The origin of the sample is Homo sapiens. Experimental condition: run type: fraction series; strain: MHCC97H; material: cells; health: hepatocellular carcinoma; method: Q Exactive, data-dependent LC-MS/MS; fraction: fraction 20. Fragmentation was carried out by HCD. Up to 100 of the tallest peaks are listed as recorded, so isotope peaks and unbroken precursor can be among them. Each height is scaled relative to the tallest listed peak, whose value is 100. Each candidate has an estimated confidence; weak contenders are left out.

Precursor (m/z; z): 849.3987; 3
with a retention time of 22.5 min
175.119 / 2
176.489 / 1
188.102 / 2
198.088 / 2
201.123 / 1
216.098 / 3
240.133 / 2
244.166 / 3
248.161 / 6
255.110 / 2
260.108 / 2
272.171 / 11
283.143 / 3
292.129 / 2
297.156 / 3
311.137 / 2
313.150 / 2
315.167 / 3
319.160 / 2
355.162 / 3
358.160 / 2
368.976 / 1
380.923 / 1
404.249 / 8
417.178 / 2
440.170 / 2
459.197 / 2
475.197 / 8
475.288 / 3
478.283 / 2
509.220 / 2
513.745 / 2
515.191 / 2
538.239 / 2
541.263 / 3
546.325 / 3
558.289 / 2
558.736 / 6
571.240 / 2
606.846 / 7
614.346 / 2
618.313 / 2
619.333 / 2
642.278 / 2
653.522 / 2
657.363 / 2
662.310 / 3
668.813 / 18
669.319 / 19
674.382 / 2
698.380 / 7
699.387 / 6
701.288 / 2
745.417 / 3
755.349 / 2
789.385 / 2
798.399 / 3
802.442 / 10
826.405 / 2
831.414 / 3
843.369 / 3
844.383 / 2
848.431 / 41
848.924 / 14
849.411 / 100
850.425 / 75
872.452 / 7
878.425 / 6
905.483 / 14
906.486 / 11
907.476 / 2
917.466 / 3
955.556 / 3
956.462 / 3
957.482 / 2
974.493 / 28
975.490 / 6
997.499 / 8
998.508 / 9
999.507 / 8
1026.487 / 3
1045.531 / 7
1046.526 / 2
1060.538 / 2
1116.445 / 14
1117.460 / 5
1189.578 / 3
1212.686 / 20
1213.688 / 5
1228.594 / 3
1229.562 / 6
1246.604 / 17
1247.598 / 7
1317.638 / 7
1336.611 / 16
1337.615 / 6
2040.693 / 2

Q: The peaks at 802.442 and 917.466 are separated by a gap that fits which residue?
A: The gap is 115.024, which matches aspartate (D), residue mass 115.027.

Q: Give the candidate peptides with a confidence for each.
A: NTVC[Carbamidomethyl]PEQSEALAGGSAGDGAQAAGVTK
ID confidence: 0.99

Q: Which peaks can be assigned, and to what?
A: {"188.102": "a2", "198.088": "b2-H2O", "216.098": "b2", "248.161": "y2", "297.156": "b3-H2O", "315.167": "b3", "355.162": "internal PEQ", "404.249": "y4", "475.197": "b4", "475.288": "y5", "515.191": "internal C[Carbamidomethyl]PEQ", "546.325": "y6", "571.240": "internal PEQSE", "657.363": "y7-NH3", "674.382": "y7", "701.288": "b6", "745.417": "y8", "802.442": "y9", "917.466": "y10", "974.493": "y11", "975.490": "y11 isotope", "1045.531": "y12", "1046.526": "y12 isotope", "1189.578": "y14", "1228.594": "y15-H2O", "1246.604": "y15", "1247.598": "y15 isotope", "1317.638": "y16"}

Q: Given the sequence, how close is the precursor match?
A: The expected m/z is 849.3978, making the error +1.1 ppm.

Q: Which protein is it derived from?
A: Zinc finger protein 687 (ZNF687, Q8N1G0), residues 88 to 114.

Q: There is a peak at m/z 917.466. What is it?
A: At m/z 917.466 the ion is y10, which denotes the last 10 residues (DGAQAAGVTK), charge 1+.

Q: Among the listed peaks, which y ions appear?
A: y2, y4, y5, y6, y7, y8, y9, y10, y11, y12, y14, y15 and y16.